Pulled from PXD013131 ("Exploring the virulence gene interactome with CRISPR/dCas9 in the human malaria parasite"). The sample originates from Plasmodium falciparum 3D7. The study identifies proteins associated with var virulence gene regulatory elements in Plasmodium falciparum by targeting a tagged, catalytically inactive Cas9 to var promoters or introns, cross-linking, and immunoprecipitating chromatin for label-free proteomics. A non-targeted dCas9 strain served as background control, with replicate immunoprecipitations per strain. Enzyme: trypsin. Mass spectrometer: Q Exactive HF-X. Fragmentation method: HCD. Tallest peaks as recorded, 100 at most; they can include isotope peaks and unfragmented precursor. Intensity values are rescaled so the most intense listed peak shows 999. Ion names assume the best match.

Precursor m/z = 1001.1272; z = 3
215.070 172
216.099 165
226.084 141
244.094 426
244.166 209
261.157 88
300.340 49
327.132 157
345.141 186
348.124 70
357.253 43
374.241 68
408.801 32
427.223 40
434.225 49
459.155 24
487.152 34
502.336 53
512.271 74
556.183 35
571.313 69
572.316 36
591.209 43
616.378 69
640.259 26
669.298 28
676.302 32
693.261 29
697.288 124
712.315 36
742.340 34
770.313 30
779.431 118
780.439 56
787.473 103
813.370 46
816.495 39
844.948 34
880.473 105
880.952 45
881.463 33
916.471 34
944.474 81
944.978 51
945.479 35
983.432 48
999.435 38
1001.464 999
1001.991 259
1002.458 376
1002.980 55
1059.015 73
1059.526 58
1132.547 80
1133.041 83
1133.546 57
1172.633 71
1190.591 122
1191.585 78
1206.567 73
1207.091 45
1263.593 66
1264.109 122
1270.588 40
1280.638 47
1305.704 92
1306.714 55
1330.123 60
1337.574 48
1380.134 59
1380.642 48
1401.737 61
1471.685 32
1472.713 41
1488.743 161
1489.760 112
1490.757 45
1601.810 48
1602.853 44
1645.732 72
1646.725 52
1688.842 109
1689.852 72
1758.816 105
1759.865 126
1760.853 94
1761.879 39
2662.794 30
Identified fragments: 261.157 [y(2)], 374.241 [y(3)], 502.336 [y(4)], 616.378 [y(5)], 816.495 [y(7)], 1172.633 [y(10)], 1488.743 [y(13)], 1601.810 [y(14)], 1688.842 [y(15)], 1759.865 [y(16)], 944.474 [y(18)++], 1059.015 [y(20)++], 1132.547 [y(21)++], 1263.593 [y(23)++], 244.094 [b(2)], 345.141 [b(3)], 591.209 [b(5)], 226.084 [b(2)-H2O], 327.132 [b(3)-H2O], 459.155 [b(4)-NH3], 216.099 [a(2)], 348.124 [int. TMD], 944.978 [y(18)++ isotope], 945.479 [y(18)++ 2nd isotope], 1059.526 [y(20)++ isotope], 1133.041 [y(21)++ isotope], 1133.546 [y(21)++ 2nd isotope], 1689.852 [y(15) isotope]
Candidates:
* NETMDFFNDGAASISNDQNNSINKLNK - 0.99
Modifications: none
Intensity explained: 34%
Cleavages seen: 17 of 26
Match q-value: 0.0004
Protein match: Clathrin heavy chain (PF3D7_1219100, Q8I5L6)
Protein positions: 615-641
Measured neutral mass: 3000.360 Da